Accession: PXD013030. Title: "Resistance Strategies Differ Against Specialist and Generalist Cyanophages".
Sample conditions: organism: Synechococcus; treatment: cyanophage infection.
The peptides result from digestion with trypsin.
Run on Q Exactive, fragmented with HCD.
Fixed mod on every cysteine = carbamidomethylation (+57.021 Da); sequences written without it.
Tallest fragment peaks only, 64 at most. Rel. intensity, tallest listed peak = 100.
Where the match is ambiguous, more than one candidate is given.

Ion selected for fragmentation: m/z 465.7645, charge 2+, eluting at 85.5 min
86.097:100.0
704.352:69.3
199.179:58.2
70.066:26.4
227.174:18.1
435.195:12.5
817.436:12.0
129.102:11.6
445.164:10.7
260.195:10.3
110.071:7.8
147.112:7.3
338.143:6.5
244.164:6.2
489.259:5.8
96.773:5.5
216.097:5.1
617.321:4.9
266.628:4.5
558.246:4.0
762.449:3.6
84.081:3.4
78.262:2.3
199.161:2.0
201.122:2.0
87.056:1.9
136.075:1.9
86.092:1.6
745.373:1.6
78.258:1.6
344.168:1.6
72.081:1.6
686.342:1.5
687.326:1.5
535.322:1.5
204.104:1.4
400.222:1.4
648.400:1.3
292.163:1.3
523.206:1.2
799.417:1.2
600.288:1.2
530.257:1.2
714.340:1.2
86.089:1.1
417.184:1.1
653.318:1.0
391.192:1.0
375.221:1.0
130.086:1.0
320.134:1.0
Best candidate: LLSQNDIK
Estimated probability: 99%
Next best: none found
Mods: none
Elemental formula: C40H71N11O14
Error: -4.0 ppm
Intensity explained: 76%
Bond coverage: 7 of 7
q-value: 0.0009
Order taken from the database: none
Interpreted peaks: 84.081 = immonium K-NH3, 86.097 = immonium L/I, 87.056 = immonium N, 129.102 = y1-H2O+, 130.086 = y1-NH3+, 147.112 = y1+, 199.179 = a2+, 201.122 = internal LS, 216.097 = internal SQ, 227.174 = b2+, 260.195 = y2+, 344.168 = y6-NH3++, 375.221 = y3+, 445.164 = internal SQND, 489.259 = y4+, 600.288 = y5-NH3+, 617.321 = y5+, 653.318 = b6-H2O+, 686.342 = y6-H2O+, 687.326 = y6-NH3+, 704.352 = y6+, 817.436 = y7+